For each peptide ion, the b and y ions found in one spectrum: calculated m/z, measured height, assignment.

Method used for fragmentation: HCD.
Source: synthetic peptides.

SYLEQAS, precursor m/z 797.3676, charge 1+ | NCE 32
106.05, 15 y1
177.09, 7 y2
251.10, 100 b2
305.15, 16 y3
364.19, 53 b3
434.19, 6 y4
493.23, 27 b4
621.29, 5 b5
692.33, 11 b6

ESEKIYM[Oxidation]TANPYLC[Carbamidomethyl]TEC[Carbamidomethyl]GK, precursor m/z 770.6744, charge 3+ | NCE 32
147.11, 8 y1
204.13, 12 y2
217.08, 7 b2
364.16, 44 y3
377.65, 4 y6^2
474.22, 7 b4
493.21, 17 y4
499.73, 4 b8^2
564.25, 42 y9^2
587.30, 18 b5
592.27, 4 b10^2
594.26, 39 y5
640.79, 3 b11^2
750.37, 11 b6
754.29, 88 y6
867.37, 96 y7
897.40, 13 b7
998.45, 8 b8
1030.43, 49 y8
1047.47, 4 y17^2
1069.49, 8 b9
1127.49, 100 y9
1183.53, 24 b10
1241.53, 26 y10

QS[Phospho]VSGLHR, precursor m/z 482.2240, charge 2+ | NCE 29
175.12, 36 y1
241.65, 5 y4^2
285.16, 44 y5^2
296.06, 6 b2
312.18, 37 y2
334.70, 4 y6^2
482.28, 56 y4
569.32, 100 y5
668.38, 27 y6
835.38, 4 y7

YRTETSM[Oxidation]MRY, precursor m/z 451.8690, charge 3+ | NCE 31
182.08, 100 y1
211.11, 4 b3^2
275.63, 10 b4^2
308.63, 21 y4^2
320.17, 23 b2
326.16, 11 b5^2
338.18, 20 y2
352.15, 9 y5^2
402.67, 2 y6^2
421.22, 100 b3
469.22, 7 y3
550.26, 96 b4
595.77, 18 y9^2
616.26, 80 y4
651.31, 37 b5
703.29, 55 y5
738.34, 37 b6
804.34, 5 y6

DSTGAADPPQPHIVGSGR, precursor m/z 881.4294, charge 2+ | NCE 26
376.19, 4 y4
432.17, 3 b5
475.26, 4 y5
503.21, 2 b6
572.81, 100 y11^2
588.35, 1 y6
618.24, 12 b7
630.33, 2 y12^2
665.85, 1 y13^2
729.88, 2 y15^2
780.40, 1 y16^2
822.46, 9 y8
823.92, 4 y17^2
940.40, 3 b10
1047.57, 2 y10
1144.62, 23 y11
1259.65, 3 y12
1287.60, 2 b13
1330.69, 1 y13
1386.66, 1 b14

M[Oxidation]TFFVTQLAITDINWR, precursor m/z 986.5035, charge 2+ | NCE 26
175.12, 9 y1
249.09, 34 b2
361.20, 6 y2
396.16, 33 b3
475.24, 11 y3
543.23, 34 b4
588.33, 11 y4
642.30, 23 b5
703.35, 30 y5
804.40, 65 y6
871.40, 11 b7
917.48, 41 y7
984.49, 10 b8
988.52, 100 y8
1055.52, 7 b9
1101.61, 52 y9
1229.66, 29 y10
1330.71, 62 y11
1429.78, 28 y12
1576.85, 11 y13

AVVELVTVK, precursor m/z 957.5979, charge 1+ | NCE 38
147.11, 24 y1
171.11, 60 b2
246.18, 15 y2
270.18, 74 b3
347.23, 31 y3
399.22, 100 b4
446.30, 15 y4
512.31, 35 b5
559.38, 7 y5
611.38, 4 b6
688.42, 3 y6
712.42, 2 b7
787.49, 1 y7

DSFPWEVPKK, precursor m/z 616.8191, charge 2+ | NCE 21
147.11, 5 y1
203.07, 7 b2
350.13, 10 b3
372.26, 24 y3
442.26, 74 y7^2
447.19, 3 b4
471.33, 11 y4
515.79, 42 y8^2
559.31, 21 y9^2
600.37, 6 y5
762.31, 6 b6
786.45, 8 y6
861.38, 12 b7
883.50, 100 y7
1030.57, 4 y8

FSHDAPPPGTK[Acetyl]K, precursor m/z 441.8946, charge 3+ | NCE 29
147.11, 2 y1
279.62, 4 b5^2
286.67, 4 y5^2
317.22, 9 y2
328.15, 51 b6^2
335.20, 7 y6^2
372.17, 1 b3
376.67, 8 b7^2
383.73, 4 y7^2
418.27, 4 y3
475.29, 16 y4
487.19, 6 b4
558.23, 35 b5
572.34, 100 y5
655.28, 30 b6
669.39, 17 y6

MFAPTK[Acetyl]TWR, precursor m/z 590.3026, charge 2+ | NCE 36
175.12, 13 y1
279.12, 37 b2
350.15, 12 b3
361.20, 5 y2
367.20, 3 y5^2
415.73, 44 y6^2
451.25, 4 y7^2
462.25, 12 y3
632.35, 15 y4
733.40, 31 y5
830.45, 100 y6
901.49, 60 y7
1048.56, 15 y8

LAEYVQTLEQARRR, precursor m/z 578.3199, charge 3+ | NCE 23
185.13, 39 b2
314.17, 22 b3
477.23, 6 b4
515.30, 17 y8^2
579.33, 61 y9^2
628.86, 56 y10^2
710.39, 61 y11^2
774.92, 100 y12^2
810.43, 39 y13^2

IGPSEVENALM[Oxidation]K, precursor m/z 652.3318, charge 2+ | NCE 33
147.11, 11 y1
171.11, 7 b2
268.17, 1 b3
294.15, 25 y2
355.20, 1 b4
407.23, 11 y3
478.27, 9 y4
484.24, 3 b5
567.28, 100 y10^2
583.31, 2 b6
592.31, 18 y5
595.79, 31 y11^2
721.35, 39 y6
820.42, 37 y7
897.43, 4 b9
949.47, 20 y8
1036.50, 33 y9
1133.55, 6 y10
1190.57, 14 y11